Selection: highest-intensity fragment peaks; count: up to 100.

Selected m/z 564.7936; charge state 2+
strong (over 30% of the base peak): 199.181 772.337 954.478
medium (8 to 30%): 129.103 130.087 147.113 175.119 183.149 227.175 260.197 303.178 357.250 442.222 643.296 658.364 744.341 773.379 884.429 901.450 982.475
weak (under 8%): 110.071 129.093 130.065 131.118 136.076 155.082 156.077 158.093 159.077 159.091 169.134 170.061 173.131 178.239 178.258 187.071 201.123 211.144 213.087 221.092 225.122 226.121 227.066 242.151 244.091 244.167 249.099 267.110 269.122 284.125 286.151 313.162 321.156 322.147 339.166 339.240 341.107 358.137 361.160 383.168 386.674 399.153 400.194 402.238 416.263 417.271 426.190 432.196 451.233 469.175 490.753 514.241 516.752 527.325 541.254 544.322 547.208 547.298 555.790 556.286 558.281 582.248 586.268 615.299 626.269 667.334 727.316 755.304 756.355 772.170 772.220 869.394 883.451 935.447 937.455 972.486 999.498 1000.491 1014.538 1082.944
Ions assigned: 147.113 -> y1 | 260.197 -> y2 | 357.250 -> y3 | 972.486 -> y8 | 286.151 -> b2 | 400.194 -> b3 | 586.268 -> b4 | 643.296 -> b5 | 322.147 -> b5++ | 772.337 -> b6 | 386.674 -> b6++ | 869.394 -> b7 | 982.475 -> b8 | 129.103 -> y1-H2O | 130.087 -> y1-NH3 | 339.240 -> y3-H2O | 954.478 -> y8-H2O | 269.122 -> b2-NH3 | 383.168 -> b3-NH3 | 626.269 -> b5-NH3 | 755.304 -> b6-NH3 | 426.190 -> b7-H2O++ | 558.281 -> a4 | 615.299 -> a5 | 744.341 -> a6 | 555.790 -> precursor-H2O++ | 556.286 -> precursor-NH3++ | 159.077 -> internal GE-CO | 183.149 -> internal PL-CO | 187.071 -> internal GE | 211.144 -> internal PL | 244.091 -> internal EN | 284.125 -> internal GEP | 159.091 -> immonium W
Match: RENWGEPLK
How sure: 99%
Could also be: none found
Modifications: none | Formula: C50H77N15O15 | Theoretical neutral mass: 1127.5724 Da | Error: +0.3 ppm | Bond coverage: 8 of 8 | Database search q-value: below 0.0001
Likely co-fragmented peptide: LLQDNQIQR [z=2] - 175.119 -> y1 | 227.175 -> b2 | 303.178 -> y2 | 416.263 -> y3 | 544.322 -> y4 | 658.364 -> y5 | 901.450 -> y7 | 1014.538 -> y8

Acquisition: Organism of origin: Moorella thermoacetica ATCC 39073. Proteins extracted with 1% SDS and 8 M urea, sonicated, trypsin digested, C18 spin column cleanup; EASY-nano-LC 1200 coupled to Orbitrap Fusion Lumos, DDA, label-free. Sample conditions: strain: ATCC 39073. Digestion was done with trypsin. Instrument used: Orbitrap Fusion Lumos. Fragmentation used: HCD.